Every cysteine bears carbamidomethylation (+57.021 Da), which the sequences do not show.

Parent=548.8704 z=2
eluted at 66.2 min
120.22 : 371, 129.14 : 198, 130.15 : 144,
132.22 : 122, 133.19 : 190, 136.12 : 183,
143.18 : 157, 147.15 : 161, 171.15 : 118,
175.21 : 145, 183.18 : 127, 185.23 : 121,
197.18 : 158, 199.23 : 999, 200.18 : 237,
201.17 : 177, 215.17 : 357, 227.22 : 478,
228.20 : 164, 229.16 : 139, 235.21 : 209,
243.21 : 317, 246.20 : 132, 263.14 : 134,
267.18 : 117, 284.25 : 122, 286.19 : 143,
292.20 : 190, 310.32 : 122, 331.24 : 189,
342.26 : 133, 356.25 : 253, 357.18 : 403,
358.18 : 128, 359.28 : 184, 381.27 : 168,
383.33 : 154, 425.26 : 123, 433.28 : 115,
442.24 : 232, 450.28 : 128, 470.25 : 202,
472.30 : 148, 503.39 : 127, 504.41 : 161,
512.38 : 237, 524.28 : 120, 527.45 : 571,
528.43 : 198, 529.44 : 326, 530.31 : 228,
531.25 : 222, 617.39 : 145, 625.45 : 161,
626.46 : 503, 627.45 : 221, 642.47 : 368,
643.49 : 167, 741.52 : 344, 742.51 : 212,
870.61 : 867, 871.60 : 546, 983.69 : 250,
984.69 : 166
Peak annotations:
  199.23 a2
  870.61 y8
  871.60 y8 M+1
  227.22 b2
  642.47 y6
  741.52 y7
  529.44 y5
  356.25 b3
  983.69 y9
  512.38 y5-NH3
  742.51 y7 M+1
  129.14 y1-H2O
  359.28 y3
  643.49 y6 M+1
  984.69 y9 M+1
  625.45 b6
  147.15 y1
  472.30 y4
  342.26 y3-NH3
  246.20 y2
Call: ILEVIGLIVK
Conf.: confident
Modified residues: none
Chemical formula: C53H97N11O13
Monoisotopic mass: 1095.7267 Da
Error: -0.4 ppm
Bonds covered: 9 of 9
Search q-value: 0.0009
Source protein: Uncharacterized protein (A0A913X7A5)
Organism: Exaiptasia diaphana
Precursor neutral mass: 1095.726 Da
Order taken from the database: none

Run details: This one is from Exaiptasia diaphana. Conditions of this sample: material: host tissue fraction (symbionts removed). The enzyme used for digestion was trypsin. Note that the data were acquired on Orbitrap Fusion Lumos with HCD fragmentation. MS2 resolution: low (0.5 m/z tolerance).